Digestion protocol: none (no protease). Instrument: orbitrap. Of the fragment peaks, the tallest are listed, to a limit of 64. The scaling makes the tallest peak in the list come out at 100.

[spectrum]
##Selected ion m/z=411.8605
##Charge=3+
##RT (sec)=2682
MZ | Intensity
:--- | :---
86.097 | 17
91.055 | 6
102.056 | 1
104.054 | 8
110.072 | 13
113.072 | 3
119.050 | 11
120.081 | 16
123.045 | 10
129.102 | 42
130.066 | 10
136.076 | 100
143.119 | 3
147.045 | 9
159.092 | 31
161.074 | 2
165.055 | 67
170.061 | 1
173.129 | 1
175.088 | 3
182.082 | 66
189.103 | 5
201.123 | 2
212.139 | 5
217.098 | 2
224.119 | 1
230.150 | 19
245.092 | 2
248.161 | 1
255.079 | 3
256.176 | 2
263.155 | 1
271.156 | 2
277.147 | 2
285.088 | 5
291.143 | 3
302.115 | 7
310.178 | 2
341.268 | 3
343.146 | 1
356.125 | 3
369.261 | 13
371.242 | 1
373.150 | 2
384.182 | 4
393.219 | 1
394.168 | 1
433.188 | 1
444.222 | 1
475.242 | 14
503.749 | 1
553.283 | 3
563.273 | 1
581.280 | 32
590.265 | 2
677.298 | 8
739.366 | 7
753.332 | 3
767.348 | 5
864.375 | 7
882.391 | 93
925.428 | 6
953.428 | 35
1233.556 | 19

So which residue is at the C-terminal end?
Tyrosine, written Y.

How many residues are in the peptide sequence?
Length: 10 residues.

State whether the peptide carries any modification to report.
Negative.

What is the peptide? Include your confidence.
#1 GTREHWDAVY	firm, 99%

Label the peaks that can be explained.
182.082 [y1] | 444.222 [b4] | 581.280 [b5] | 291.143 [b5^2] | 767.348 [b6] | 384.182 [b6^2] | 882.391 [b7] | 953.428 [b8] | 563.273 [b5-18] | 864.375 [b7-18] | 433.188 [b7-17^2] | 553.283 [a5] | 739.366 [a6] | 925.428 [a8] | 302.115 [WD internal] | 373.150 [WDA internal] | 102.056 [imm. E] | 110.072 [imm. H] | 136.076 [imm. Y] | 159.092 [imm. W]